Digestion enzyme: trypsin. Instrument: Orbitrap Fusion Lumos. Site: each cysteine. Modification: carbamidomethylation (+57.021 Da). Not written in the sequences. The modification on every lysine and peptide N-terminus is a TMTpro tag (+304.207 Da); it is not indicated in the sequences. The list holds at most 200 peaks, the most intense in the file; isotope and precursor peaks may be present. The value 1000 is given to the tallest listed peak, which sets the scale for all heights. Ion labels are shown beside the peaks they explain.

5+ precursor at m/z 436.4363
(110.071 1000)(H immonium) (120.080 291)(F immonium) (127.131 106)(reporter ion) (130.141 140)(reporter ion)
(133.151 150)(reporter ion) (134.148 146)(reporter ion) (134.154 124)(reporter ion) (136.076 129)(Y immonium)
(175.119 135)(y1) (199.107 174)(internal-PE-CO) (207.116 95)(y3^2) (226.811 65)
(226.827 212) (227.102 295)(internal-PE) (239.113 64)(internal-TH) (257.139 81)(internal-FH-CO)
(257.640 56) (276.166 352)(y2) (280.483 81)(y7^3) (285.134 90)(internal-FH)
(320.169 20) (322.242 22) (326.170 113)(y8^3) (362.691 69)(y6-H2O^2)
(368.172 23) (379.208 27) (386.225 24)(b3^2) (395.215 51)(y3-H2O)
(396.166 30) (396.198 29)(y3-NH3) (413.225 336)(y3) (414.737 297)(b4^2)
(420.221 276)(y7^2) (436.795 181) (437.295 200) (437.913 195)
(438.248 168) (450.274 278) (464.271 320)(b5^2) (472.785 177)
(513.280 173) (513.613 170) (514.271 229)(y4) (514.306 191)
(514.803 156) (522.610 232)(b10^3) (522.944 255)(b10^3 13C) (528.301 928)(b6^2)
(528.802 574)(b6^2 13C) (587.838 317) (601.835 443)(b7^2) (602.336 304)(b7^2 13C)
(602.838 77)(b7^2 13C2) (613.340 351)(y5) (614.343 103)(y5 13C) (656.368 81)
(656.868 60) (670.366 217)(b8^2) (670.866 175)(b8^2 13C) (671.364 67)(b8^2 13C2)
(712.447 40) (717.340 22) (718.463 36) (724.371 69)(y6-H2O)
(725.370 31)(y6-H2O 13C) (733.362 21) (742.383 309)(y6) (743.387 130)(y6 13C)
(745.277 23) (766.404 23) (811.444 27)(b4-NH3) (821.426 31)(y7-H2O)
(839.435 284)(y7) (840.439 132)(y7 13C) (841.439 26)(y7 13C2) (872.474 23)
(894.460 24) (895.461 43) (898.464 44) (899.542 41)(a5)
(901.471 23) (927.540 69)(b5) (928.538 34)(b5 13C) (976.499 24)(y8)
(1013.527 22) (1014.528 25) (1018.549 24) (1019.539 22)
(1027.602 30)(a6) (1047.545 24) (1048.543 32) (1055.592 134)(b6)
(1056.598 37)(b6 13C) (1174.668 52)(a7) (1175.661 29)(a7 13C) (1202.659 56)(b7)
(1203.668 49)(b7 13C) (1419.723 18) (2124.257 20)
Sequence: RFYGVQFHPEVTHTR (prob. 0.99)
Formula: C94[13C]7H149N27[15N]2O25; Error: -0.2 ppm; Matched intensity: 76%; Order taken from the database: R1-Y3